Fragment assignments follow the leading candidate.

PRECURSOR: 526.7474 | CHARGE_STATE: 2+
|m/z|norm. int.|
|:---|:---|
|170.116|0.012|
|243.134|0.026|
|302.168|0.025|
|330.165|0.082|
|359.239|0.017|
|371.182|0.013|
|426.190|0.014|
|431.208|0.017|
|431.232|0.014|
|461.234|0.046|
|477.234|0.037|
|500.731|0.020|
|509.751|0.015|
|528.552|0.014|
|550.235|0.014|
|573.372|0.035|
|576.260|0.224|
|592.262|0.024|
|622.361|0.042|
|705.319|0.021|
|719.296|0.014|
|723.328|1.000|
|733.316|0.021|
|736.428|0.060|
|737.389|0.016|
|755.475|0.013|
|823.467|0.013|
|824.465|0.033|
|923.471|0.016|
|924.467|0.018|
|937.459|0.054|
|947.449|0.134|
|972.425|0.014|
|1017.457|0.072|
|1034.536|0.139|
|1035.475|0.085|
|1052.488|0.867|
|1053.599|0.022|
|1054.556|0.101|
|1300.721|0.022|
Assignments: 461.234 (y4), 576.260 (y5), 723.328 (y6), 937.459 (y7), 330.165 (b2), 477.234 (b3), 592.262 (b4), 705.319 (y6-H2O), 302.168 (a2), 1052.488 (parent)
First choice: DK(hib)FDENAK (0.90)
PTMs: hydroxyisobutyrylation on K2
Precursor error: -1.9 ppm
Cleavage: one end was not made by the enzyme
Residues the ladder does not order: E5-K8

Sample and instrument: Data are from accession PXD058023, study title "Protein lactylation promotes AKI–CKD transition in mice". Species sampled: Mus musculus. Conditions of this sample: material: kidney. Enzyme: trypsin. Note that the instrument was timsTOF Pro. The software merged each recognised isotope cluster into one peak at charge 1.